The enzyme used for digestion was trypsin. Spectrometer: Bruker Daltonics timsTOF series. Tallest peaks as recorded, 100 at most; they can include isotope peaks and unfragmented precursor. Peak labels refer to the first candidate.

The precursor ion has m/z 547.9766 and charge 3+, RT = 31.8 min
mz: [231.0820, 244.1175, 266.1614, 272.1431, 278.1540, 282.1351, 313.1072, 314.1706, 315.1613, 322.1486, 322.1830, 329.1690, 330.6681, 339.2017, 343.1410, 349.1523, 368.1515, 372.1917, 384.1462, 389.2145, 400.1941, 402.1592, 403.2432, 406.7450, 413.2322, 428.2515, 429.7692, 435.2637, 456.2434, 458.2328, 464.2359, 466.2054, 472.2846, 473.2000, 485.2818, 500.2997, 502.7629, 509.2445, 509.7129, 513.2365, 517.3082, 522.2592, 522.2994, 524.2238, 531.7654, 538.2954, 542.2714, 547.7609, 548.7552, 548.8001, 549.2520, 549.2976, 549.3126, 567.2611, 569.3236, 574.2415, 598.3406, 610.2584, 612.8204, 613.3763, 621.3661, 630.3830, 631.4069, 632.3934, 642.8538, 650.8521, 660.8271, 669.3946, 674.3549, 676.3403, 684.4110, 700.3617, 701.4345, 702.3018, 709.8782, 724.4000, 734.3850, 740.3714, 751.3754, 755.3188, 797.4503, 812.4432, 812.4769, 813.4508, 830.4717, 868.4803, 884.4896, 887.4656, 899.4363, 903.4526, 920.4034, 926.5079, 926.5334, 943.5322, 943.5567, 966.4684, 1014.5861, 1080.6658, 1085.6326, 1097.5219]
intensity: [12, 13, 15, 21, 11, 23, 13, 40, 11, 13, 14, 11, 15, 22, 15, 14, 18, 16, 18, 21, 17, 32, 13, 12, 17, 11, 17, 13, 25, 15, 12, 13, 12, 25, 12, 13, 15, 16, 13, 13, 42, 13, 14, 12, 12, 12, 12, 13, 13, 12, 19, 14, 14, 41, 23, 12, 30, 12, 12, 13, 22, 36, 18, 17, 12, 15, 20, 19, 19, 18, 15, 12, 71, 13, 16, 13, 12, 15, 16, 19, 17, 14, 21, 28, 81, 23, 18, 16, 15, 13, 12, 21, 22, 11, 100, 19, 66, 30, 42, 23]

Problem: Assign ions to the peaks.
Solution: 389.2145: y3 +NQK, 517.3082: y4 +K, 630.3830: y5 +L, 701.4345: y6 +A, 830.4717: y7 +E, 943.5567: y8 +I, 472.2846: y8^2+, 1014.5861: y9 +A, 1085.6326: y10 +A, 650.8521: y12^2+ +SQ, 812.4432: b8, 372.1917: y3-17, 613.3763: y5-17, 684.4110: y6-17, 812.4769: y7-18, 813.4508: y7-17, 926.5334: y8-17, 598.3406: y11-18^2+, 314.1706: internal-AIE, 402.1592: internal-DSQA

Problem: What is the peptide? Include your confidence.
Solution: LIDSQAAIEALKNQK (high)

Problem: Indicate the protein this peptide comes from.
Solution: D-lactate dehydrogenase (ldhA, P52643, Escherichia coli), residues 237 to 251.